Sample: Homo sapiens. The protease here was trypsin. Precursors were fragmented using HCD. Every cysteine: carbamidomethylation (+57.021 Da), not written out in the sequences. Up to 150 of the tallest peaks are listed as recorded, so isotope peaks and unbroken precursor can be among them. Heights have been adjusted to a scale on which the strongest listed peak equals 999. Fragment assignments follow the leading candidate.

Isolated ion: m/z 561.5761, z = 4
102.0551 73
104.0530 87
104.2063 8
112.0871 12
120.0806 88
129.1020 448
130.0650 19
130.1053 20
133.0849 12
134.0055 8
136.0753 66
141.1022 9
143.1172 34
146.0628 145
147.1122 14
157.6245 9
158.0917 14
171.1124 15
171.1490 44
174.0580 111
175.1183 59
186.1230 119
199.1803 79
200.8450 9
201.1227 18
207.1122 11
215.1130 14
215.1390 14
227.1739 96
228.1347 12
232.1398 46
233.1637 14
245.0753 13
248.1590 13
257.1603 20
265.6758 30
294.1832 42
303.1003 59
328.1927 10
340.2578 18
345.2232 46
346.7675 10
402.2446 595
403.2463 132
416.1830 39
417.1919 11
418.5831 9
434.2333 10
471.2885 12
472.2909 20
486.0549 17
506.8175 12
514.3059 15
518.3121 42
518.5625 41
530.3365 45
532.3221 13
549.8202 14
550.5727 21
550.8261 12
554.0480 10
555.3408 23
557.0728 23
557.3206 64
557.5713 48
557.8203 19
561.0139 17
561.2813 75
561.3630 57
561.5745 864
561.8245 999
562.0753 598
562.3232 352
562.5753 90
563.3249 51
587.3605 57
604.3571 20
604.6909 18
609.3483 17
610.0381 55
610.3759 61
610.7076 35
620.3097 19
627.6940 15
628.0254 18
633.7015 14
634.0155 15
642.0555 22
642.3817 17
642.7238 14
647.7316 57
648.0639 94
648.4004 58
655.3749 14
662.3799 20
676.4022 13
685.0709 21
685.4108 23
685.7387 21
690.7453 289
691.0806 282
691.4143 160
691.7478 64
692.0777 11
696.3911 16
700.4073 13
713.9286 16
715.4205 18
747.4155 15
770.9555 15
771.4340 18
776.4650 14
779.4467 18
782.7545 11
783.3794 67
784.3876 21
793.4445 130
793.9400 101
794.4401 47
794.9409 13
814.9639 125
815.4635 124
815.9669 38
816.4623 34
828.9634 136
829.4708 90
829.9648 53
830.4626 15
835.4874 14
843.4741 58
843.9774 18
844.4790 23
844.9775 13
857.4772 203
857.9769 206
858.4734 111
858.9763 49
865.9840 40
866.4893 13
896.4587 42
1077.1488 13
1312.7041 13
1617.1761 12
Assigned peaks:
mz,ion
175.1183,y1
232.1398,y2
345.2232,y3
402.2446,y4
530.3365,y5
265.6758,y5²⁺
587.3605,y6
294.1832,y6²⁺
715.4205,y8
610.0381,y18³⁺
647.7316,y19³⁺
690.7453,y20³⁺
518.3121,y20⁴⁺
174.0580,b1
303.1003,b2
416.1830,b3
793.4445,b14²⁺
828.9634,b15²⁺
857.4772,b16²⁺
158.0917,y1-NH3
215.1130,y2-NH3
257.1603,y5-NH3²⁺
555.3408,y12-H2O²⁺
146.0628,a1
557.0728,p-H2O⁴⁺
557.3206,p-NH3⁴⁺
561.5745,p⁴⁺
143.1172,int. GI-CO
171.1124,int. GI
186.1230,int. GK
201.1227,int. VT
228.1347,int. GIG
102.0551,immonium E
104.0530,immonium M
112.0871,immonium R-NH3
120.0806,immonium F
403.2463,y4+i
518.5625,y20⁴⁺+i
557.5713,p-NH3⁴⁺+i
557.8203,p-NH3⁴⁺+2i
561.8245,p⁴⁺+i
562.0753,p⁴⁺+2i
562.3232,p⁴⁺+3i
610.3759,y18³⁺+i
610.7076,y18³⁺+2i
648.0639,y19³⁺+i
648.4004,y19³⁺+2i
691.0806,y20³⁺+i
691.4143,y20³⁺+2i
691.7478,y20³⁺+3i
793.9400,b14²⁺+i
794.4401,b14²⁺+2i
794.9409,b14²⁺+3i
829.4708,b15²⁺+i
829.9648,b15²⁺+2i
830.4626,b15²⁺+3i
857.9769,b16²⁺+i
858.4734,b16²⁺+2i
858.9763,b16²⁺+3i
Peptide: [Acetyl]-MELFLAGRRVLVTGAGKGIGR
Estimated confidence: 99%
Mods: acetylation on the N-terminus | Theoretical neutral mass: 2242.2732 Da | Precursor mass error: +0.9 ppm | Explained intensity: 74% | Protein's organism: Homo sapiens | Precursor neutral mass: 2242.275 Da